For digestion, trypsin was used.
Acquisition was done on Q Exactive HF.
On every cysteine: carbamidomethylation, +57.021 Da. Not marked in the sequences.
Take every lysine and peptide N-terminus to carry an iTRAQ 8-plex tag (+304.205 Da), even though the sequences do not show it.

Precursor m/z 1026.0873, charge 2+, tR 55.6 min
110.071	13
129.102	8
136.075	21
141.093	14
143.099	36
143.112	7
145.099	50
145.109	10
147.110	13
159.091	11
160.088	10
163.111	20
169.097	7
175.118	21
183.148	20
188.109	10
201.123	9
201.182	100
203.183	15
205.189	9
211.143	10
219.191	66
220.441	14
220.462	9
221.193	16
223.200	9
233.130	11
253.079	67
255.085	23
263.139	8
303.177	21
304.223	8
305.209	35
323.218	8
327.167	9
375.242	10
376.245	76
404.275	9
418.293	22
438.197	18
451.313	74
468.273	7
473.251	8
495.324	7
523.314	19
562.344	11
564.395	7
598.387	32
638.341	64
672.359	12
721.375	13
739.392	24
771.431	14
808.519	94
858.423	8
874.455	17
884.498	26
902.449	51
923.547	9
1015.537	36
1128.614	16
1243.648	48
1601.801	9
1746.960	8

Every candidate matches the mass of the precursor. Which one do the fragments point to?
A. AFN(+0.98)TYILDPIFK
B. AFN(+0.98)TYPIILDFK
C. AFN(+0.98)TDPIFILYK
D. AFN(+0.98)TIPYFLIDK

The answer is A. In terms of matched b and y ions, the counts are 12 for A, 7 for B, 5 for C and 5 for D.

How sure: 0.99
Peak labels:
- y4, 808.519
- b1, 376.245
- y1, 451.313
- b3, 638.341
- b5, 902.449
- b8, 1243.648
- b6, 1015.537
- whole tag, 305.209
- y2, 598.387
- b4, 739.392
- Imm-Y, 136.075
- b2, 523.314
- a5, 874.455
- b7, 1128.614
- b4-H2O, 721.375
- y5, 923.547
- a2, 495.324